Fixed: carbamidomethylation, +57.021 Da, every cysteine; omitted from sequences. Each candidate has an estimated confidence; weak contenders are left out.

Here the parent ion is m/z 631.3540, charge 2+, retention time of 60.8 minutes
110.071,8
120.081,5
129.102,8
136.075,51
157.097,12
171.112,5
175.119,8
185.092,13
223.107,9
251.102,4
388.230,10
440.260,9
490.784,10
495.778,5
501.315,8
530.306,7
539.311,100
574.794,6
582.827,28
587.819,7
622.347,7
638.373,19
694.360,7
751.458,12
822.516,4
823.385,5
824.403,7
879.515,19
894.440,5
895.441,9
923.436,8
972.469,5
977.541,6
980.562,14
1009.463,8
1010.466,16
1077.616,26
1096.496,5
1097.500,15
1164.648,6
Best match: PSPTGALHIGGVR - 99%
Calculated mass: 1260.6939 Da
Precursor error: -0.3 ppm
Intensity explained: 62%
Cleavages seen: 9 of 12
Peptide ends: one end was not made by the enzyme
Residues the ladder does not order: G5-A6, G10-V12
Assigned peaks:
ion	m/z
imm. H	110.071
a2	157.097
int IG	171.112
y1	175.119
b2	185.092
y4	388.230
y9 2+	440.260
y10 2+	490.784
y5	501.315
y11-H2O 2+	530.306
y11 2+	539.311
y12 2+	582.827
parent-H2O 2+	622.347
y6	638.373
y7	751.458
y9	879.515
y10	980.562
y11	1077.616
y12	1164.648

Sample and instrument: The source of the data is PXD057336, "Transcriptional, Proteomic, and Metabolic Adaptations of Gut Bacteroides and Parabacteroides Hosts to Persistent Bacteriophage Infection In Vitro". The protease used was trypsin. The instrument in this experiment was Orbitrap Exploris 480; ions were fragmented by HCD.